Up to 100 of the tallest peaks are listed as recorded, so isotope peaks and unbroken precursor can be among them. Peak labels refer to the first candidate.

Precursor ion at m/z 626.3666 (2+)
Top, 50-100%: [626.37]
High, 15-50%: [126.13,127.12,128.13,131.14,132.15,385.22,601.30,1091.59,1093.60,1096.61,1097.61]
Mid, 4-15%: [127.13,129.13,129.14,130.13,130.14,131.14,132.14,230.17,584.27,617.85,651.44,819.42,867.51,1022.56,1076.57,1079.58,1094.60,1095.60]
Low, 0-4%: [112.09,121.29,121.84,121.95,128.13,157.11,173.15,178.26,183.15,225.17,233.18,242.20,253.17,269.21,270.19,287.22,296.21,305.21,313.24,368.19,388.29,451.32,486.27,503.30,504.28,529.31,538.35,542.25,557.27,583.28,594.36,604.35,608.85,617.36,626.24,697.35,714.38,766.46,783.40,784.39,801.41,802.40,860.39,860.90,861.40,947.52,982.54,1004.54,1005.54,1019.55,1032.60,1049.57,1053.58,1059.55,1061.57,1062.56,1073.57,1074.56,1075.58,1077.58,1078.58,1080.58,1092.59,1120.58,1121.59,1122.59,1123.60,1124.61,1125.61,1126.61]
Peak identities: precursor(2+) = 626.37; tag reporter = 131.14; b5 = 601.30; tag reporter = 132.15; tag reporter = 126.13; tag reporter = 128.13; b3 = 385.22; tag reporter = 127.12; tag reporter = 129.14; tag reporter = 130.14; precursor-17(2+) = 617.85; tag reporter = 127.13; tag reporter = 130.13; y3 = 651.44; tag reporter = 129.13; tag reporter = 132.14; y5 = 867.51; tag reporter = 131.14; b5-17 = 584.27; y2 = 538.35; y1 = 451.32; precursor-18(2+) = 617.36; b3-17 = 368.19; tag ion = 305.21; b7 = 801.41; b6 = 714.38; y6 = 982.54; b2 = 270.19; b4 = 486.27; y4 = 766.46; b2-17 = 253.17; a2 = 242.20; tag reporter = 128.13; b6-17 = 697.35; imm. R-17 = 112.09; b7-17 = 784.39; b7-18 = 783.40; b5-18 = 583.28
Match: RIDTDLSK(tmtpro)
Confidence: firm
Next best: nothing close
Modified residues: a TMTpro tag on K8; Elemental formula: C47[13C]7H95N13[15N]2O18; Monoisotopic mass: 1250.7155 Da; Precursor mass error: +2.5 ppm; Matched intensity: 65%; From protein: Succinate dehydrogenase [ubiquinone] iron-sulfur subunit, mitochondrial (Sdhb, Q9CQA3); Position in protein: 118-125; Organism: Mus musculus; Observed mass: 1250.719 Da

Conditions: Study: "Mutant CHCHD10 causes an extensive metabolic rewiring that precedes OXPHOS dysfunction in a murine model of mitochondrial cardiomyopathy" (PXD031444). Species: Mus musculus. Experimental condition: material: heart. The protease here was trypsin. For these measurements the instrument was Orbitrap Fusion Lumos and fragmentation was done by HCD.